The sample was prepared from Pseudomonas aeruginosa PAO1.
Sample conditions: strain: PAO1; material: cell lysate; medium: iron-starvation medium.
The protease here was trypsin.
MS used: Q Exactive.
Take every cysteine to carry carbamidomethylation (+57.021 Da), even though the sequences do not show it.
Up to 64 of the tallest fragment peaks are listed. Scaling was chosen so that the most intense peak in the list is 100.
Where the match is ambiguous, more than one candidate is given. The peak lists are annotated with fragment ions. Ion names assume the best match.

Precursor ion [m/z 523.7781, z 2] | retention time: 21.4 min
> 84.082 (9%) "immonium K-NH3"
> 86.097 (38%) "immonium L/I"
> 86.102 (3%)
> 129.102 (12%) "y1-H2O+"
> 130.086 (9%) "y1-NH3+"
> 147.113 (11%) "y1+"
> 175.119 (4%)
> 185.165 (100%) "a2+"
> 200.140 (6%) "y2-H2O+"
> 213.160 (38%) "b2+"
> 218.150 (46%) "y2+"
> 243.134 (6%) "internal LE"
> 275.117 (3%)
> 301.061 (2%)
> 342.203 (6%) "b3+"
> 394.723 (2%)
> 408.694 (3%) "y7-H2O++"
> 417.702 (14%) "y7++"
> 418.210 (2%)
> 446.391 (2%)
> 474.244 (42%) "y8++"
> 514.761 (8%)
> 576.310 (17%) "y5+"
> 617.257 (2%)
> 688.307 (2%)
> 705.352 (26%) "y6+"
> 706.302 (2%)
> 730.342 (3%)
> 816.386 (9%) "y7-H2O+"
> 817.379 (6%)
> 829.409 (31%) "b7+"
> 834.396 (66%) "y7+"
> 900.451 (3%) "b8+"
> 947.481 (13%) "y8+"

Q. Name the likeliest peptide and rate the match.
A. VLEESRDAK
Chance of being right: 99%
Could also be: n/a

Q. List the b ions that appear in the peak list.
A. b2, b3, b7 and b8.

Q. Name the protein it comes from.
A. Agmatine deiminase (aguA, Q9I6J9), residues 252 to 260.

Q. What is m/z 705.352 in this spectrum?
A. The ion at m/z 705.352 is y6+, corresponding to the last 6 residues (ESRDAK), charge 1+.

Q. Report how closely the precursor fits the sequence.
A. theoretical_mz=523.7775; error=+1.2 ppm.